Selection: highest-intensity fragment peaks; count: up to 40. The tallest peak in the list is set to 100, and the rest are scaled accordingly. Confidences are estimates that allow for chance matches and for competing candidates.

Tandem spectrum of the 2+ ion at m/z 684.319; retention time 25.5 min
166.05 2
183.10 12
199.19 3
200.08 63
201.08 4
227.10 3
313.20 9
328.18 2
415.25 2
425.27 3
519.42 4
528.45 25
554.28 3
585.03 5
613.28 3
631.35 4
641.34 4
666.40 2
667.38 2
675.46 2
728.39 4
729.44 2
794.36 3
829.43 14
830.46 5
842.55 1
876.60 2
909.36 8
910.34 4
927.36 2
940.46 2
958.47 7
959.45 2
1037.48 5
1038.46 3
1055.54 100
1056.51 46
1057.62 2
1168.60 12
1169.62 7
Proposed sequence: AQIPETSSEYDK
Match probability: 99%
Molecular formula: C58H90N14O24; Monoisotopic mass: 1366.6252 Da; Intensity explained: 86%; Bonds covered: 8 of 11; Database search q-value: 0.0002; Measured neutral mass: 1366.623 Da; Residues whose order the peaks leave open: A1-Q2, Y10-K12
Fragment ions:
425.27 y3
554.28 y4
641.34 y5
728.39 y6
829.43 y7
958.47 y8
1055.54 y9
528.45 y9++
1168.60 y10
585.03 y10++
200.08 b2
313.20 b3
940.46 y8-H2O
1037.48 y9-H2O
519.42 y9-H2O++
183.10 b2-NH3
729.44 y6 isotope
830.46 y7 isotope
959.45 y8 isotope
1056.51 y9 isotope
1169.62 y10 isotope

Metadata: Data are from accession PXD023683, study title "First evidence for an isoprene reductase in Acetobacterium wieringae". The sample: organism: enrichment culture (Acetobacterium wieringae and Comamonas sp.); material: cells; medium: H2/bicarbonate minimal medium; treatment: no isoprene; time: 10 days. Digestion protease: trypsin. Spectra were acquired by HCD fragmentation; the instrument was Orbitrap Fusion Lumos. Fragment masses are of low resolution, good to about 0.5 m/z.